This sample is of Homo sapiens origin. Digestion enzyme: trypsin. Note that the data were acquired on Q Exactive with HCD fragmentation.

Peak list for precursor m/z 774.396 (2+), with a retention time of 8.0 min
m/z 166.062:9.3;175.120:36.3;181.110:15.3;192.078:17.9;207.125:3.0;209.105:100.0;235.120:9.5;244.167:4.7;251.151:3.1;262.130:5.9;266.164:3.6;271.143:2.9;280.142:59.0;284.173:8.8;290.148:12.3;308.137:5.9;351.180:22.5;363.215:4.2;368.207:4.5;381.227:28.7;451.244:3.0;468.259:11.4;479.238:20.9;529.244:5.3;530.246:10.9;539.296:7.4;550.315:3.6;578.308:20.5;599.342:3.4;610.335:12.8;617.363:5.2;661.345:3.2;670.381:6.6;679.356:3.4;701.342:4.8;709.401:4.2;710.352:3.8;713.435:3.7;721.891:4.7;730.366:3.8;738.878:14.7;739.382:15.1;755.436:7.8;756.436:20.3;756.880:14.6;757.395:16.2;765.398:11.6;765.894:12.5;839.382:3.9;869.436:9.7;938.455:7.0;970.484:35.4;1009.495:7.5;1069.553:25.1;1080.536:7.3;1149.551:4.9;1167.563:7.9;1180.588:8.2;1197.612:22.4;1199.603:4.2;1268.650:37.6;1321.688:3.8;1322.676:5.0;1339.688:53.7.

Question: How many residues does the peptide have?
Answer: Length: 15 residues.

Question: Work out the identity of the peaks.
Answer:
284.173 → y_2 +HK
381.227 → y_3 +P
468.259 → y_4 +S
539.296 → y_5 +A
610.335 → y_6 +A
709.401 → y_7 +V
869.436 → y_8 +C[Carbamidomethyl]
970.484 → y_9 +T
1069.553 → y_10 +V
1197.612 → y_11 +Q
1268.650 → y_12 +A
1339.688 → y_13 +A
738.878 → y_14^2+ +H
209.105 → b_2 +AH
280.142 → b_3 +A
351.180 → b_4 +A
479.238 → b_5 +Q
578.308 → b_6 +V
679.356 → b_7 +T
839.382 → b_8 +C[Carbamidomethyl]
938.455 → b_9 +V
1009.495 → b_10 +A
1080.536 → b_11 +A
1167.563 → b_12 +S
701.342 → b_14^2+ +PH
266.164 → y_2-18
363.215 → y_3-18
1180.588 → y_11-17
1321.688 → y_13-18
730.366 → y_14-17^2+
262.130 → b_3-18
661.345 → b_7-18
1149.551 → b_12-18
181.110 → a_2
451.244 → a_5
550.315 → a_6
207.125 → int. PH-28
235.120 → int. PH
271.143 → int. AAQ
739.382 → y_14^2+ M+1

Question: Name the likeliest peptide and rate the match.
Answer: AHAAQVTC[Carbamidomethyl]VAASPHK - very high, 99%